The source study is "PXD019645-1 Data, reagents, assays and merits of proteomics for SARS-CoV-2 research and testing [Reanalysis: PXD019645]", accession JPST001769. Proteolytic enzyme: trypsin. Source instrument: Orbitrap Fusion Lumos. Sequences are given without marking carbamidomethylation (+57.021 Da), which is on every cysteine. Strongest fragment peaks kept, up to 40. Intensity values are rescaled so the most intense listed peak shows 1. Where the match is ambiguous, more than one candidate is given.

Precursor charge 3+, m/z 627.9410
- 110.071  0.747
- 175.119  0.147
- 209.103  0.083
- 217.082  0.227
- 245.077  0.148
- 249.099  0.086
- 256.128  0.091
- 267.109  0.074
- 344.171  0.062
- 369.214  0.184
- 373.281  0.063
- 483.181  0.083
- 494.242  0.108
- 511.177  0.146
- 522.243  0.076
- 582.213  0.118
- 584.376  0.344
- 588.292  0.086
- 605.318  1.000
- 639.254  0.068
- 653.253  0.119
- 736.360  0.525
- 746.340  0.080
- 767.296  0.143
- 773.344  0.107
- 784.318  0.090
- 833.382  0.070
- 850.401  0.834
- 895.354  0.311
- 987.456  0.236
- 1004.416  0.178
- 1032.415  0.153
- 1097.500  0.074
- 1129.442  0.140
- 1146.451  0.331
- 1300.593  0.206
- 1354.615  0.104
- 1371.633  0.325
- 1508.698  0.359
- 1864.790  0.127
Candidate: DEEHAANQHNMPFWR (99%)
Elemental formula: C81H112N26O25S
Mass error: -0.0 ppm
Measured neutral mass: 1880.801 Da
Order not fixed by the main ion series: D1-E2, P12-W14
Fragment assignments: 605.32 [y(4)] | 850.40 [y(6)] | 110.07 [imm(H)] | 736.36 [y(5)] | 1508.70 [y(12)] | 1146.45 [b(10)] | 1371.63 [y(11)] | 895.35 [b(8)] | 987.46 [y(7)] | 217.08 [a(2)] | 1300.59 [y(10)] | 1004.42 [a(9)] | 1032.42 [b(9)] | 245.08 [b(2)] | 175.12 [y(1)] | 511.18 [b(4)] | 767.30 [b(7)] | 653.25 [b(6)] | 582.21 [b(5)] | 1354.62 [y(11)-NH3] | 249.10 [int EH-H2O] | 588.29 [y(4)-NH3] | 209.10 [int HA] | 483.18 [a(4)] | 746.34 [y(12)-NH3++] | 267.11 [int EH] | 833.38 [y(6)-NH3] | 639.25 [b(11)++] | 344.17 [y(2)-NH3]